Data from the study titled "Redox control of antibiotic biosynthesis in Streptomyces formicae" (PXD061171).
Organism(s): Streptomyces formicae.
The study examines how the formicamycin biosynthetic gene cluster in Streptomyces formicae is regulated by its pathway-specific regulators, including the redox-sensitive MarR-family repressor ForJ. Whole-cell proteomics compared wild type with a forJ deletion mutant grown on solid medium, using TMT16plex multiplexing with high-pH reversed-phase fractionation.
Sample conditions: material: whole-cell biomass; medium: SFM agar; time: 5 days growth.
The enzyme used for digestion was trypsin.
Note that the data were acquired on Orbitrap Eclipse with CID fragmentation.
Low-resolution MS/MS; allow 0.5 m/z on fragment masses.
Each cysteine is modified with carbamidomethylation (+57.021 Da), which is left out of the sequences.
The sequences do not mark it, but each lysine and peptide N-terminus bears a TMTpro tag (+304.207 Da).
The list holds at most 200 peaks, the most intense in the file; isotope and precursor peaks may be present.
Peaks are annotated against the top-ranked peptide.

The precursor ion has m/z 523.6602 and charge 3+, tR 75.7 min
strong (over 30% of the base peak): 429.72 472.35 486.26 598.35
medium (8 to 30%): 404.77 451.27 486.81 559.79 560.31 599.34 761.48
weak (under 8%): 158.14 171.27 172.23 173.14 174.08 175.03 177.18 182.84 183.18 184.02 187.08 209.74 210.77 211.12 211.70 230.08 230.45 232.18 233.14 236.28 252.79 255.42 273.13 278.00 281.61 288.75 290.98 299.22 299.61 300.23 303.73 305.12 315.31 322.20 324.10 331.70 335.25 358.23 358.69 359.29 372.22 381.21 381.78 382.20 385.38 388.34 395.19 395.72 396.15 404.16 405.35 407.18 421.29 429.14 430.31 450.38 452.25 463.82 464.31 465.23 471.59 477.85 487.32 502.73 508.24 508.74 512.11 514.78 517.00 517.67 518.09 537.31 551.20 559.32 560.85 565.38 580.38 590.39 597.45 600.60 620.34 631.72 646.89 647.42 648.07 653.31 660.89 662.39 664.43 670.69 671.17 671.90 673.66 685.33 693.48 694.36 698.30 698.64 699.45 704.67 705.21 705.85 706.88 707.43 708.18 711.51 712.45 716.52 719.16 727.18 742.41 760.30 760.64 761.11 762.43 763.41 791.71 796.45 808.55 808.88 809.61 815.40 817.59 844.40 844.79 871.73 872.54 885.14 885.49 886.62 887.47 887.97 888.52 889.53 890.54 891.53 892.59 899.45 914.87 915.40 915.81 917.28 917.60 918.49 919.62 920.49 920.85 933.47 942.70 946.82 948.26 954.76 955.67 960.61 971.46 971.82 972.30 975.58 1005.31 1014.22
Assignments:
y1+ 451.27
y2+ 598.35
y3+ 711.51
y4++ 404.77
b5+ 761.48
b5++ 381.21
b6++ 429.72
b7++ 486.26
b8++ 559.79
y1+ iso1 452.25
y2+ iso1 599.34
y3+ iso1 712.45
b5+ iso1 762.43
Rank 1: LATGNPIFK
P(correct): 0.99
Could also be: nothing close
PTMs: only the fixed ones
Calculated monoisotopic mass: 1567.9583 Da
Mass error: +0.3 ppm
Species: Streptomyces formicae